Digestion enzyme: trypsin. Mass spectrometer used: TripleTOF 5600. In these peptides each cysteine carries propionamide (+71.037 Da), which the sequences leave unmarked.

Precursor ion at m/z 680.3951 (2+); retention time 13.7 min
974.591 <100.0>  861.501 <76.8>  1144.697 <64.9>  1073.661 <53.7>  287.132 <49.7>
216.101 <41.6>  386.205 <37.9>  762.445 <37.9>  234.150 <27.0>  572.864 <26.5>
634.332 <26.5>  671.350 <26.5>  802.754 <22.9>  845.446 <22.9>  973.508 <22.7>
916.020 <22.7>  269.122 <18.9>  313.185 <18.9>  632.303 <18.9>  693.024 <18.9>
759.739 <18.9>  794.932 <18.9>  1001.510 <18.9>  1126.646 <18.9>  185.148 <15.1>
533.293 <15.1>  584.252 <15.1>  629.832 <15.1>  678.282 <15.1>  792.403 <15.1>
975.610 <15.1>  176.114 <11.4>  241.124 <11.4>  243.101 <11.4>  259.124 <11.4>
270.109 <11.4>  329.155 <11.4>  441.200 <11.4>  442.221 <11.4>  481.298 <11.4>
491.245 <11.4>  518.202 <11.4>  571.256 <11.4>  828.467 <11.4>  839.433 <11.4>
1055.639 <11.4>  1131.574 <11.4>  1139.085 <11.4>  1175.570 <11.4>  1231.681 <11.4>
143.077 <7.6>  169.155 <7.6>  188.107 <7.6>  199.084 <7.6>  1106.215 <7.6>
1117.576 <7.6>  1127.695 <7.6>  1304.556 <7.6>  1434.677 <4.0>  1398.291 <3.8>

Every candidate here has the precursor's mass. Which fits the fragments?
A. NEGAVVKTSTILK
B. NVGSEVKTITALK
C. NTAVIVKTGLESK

(C)
Matching the b and y ions to the spectrum gives 0 for A, 0 for B and 11 for C.

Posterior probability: 99%
Annotated peaks:
216.101  b2
269.122  b3-H2O
270.109  b3-NH3
287.132  b3
386.205  b4
533.293  y5
634.332  y6
762.445  y7
861.501  y8
974.591  y9
1055.639  y10-H2O
1073.661  y10
1126.646  b11
1144.697  y11